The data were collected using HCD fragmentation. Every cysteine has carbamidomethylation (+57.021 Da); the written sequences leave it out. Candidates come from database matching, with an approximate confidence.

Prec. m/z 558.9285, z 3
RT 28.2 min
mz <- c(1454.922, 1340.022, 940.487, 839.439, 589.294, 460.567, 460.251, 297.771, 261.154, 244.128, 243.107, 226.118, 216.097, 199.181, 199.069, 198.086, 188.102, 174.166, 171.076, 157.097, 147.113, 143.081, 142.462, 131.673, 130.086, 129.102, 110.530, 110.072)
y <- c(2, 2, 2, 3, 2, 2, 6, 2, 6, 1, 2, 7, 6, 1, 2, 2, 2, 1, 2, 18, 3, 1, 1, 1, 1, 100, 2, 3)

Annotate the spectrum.
y(1) +K = 147.113 | y(2) +N = 261.154 | y(4) +AQ = 460.251 | y(5) +E = 589.294 | y(7) +HL = 839.439 | y(8) +T = 940.487 | b(2) +GV = 157.097 | y(1)-NH3 = 130.086 | y(2)-NH3 = 244.128 | a(2) = 129.102 | int. NT-CO = 188.102 | int. NT-H2O = 198.086 | int. NT = 216.097 | int. QN = 243.107 | immonium H = 110.072

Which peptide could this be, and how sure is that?
GVNTDTM[+15.9949]THLEAQNK, high, 99%

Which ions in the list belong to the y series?
y1, y2, y4, y5, y7 and y8.

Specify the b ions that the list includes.
b2.

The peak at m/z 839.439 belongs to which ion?
Assignment for m/z 839.439: y(7), i.e. the last 7 residues (HLEAQNK), charge 1+.